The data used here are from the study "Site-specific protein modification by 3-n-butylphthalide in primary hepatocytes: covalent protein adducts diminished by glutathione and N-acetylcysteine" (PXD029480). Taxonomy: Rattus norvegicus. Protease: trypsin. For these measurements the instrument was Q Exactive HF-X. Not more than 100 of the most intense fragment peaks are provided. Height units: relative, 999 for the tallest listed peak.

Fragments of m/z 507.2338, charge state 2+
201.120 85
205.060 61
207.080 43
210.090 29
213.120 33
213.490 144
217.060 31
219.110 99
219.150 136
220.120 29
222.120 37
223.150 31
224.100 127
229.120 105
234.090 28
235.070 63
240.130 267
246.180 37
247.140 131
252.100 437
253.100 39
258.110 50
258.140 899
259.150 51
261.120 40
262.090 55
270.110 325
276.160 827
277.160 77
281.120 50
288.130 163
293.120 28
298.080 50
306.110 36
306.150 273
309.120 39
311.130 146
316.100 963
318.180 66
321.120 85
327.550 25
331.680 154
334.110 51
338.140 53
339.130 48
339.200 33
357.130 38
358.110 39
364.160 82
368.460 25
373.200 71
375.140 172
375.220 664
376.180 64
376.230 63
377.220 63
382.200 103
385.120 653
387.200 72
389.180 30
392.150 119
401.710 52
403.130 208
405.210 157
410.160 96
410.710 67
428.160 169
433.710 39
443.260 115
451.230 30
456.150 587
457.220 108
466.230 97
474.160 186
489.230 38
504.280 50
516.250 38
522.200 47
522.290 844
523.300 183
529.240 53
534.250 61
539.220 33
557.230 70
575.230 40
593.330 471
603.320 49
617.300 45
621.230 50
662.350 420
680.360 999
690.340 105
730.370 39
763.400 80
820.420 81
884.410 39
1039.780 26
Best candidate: EGM[+15.9949]SAFVEK [99%]
Mods: oxidation on M3 | Precursor error: -0.5 ppm | Bond coverage: 6 of 8 | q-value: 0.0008 | Protein match: Enoyl-CoA hydratase, mitochondrial (Echs1, P14604) | Protein positions: 274-282 | Organism: Rattus norvegicus | Precursor neutral mass: 1012.453 Da
Annotated peaks:
229.120 internal-VE
258.140 y2-H2O
270.110 b3-CH4SO
276.160 y2
306.110 a3
316.100 b3-H2O
318.180 internal-AFV
331.680 y6-H2O²⁺
334.110 b3
375.220 y3
403.130 b4-H2O
405.210 internal-SAFV
433.710 y8-H2O²⁺
474.160 b5-H2O
504.280 y4-H2O
522.290 y4
593.330 y5
621.230 b6-H2O
662.350 y6-H2O
680.360 y6
763.400 y7-CH4SO
820.420 y8-CH4SO
884.410 y8